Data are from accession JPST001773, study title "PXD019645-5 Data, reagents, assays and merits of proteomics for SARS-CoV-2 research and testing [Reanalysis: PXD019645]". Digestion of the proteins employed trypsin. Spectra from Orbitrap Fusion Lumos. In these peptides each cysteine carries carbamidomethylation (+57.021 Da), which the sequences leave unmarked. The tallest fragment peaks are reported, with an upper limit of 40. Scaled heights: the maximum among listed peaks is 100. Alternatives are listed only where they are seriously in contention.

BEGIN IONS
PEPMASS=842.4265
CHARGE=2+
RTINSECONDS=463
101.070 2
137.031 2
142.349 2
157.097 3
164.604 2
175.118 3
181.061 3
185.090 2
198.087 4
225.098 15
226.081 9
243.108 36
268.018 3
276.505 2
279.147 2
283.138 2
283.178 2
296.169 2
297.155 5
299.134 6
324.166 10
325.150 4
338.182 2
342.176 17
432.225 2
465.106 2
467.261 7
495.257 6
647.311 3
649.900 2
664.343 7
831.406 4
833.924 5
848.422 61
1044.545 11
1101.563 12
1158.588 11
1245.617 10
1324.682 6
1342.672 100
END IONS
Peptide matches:
1. QNVPSGGPVPSPQTYR: confident, 99%
Modifications: none | Molecular formula: C73H114N22O24 | Precursor error: +0.5 ppm | Intensity explained: 86% | Bonds covered: 10 of 15
Assigned peaks:
101.070: a1
157.097: internal PS-CO
175.118: y1
185.090: internal PS
225.098: b2-H2O
226.081: b2-NH3
243.108: b2
299.134: internal PSGG
324.166: b3-H2O
325.150: b3-NH3
338.182: y2
342.176: b3
495.257: internal PSGGPV
647.311: y5-NH3
664.343: y5
831.406: y7-NH3
848.422: y7
1044.545: y9
1101.563: y10
1158.588: y11
1245.617: b13
1342.672: y13